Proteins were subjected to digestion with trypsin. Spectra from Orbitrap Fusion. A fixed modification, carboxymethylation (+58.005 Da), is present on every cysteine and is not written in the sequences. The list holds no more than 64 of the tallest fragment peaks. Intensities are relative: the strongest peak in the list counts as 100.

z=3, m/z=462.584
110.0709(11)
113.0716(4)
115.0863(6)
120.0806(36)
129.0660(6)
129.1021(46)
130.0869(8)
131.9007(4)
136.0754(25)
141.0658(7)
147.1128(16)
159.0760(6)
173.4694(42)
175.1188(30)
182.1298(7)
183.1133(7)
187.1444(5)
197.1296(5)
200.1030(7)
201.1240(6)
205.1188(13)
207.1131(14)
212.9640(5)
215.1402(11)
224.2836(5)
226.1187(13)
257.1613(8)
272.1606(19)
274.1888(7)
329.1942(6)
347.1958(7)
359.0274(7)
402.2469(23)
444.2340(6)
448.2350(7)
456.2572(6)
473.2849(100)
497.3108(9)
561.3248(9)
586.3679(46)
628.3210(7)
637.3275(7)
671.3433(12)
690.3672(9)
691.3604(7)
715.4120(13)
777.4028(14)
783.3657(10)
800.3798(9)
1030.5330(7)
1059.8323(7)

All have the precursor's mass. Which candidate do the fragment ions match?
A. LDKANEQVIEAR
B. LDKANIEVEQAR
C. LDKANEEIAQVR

C
Matched fragment ions of the b and y series: 3 for A, 1 for B and 8 for C.

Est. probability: 99%
Peak assignments: 175.1188 is y1; 200.1030 is internal AQ; 201.1240 is a2; 257.1613 is y2-NH3; 274.1888 is y2; 402.2469 is y3; 448.2350 is b8-H2O++; 456.2572 is y4-NH3; 473.2849 is y4; 586.3679 is y5; 628.3210 is y11-NH3++; 671.3433 is b6; 715.4120 is y6; 800.3798 is b7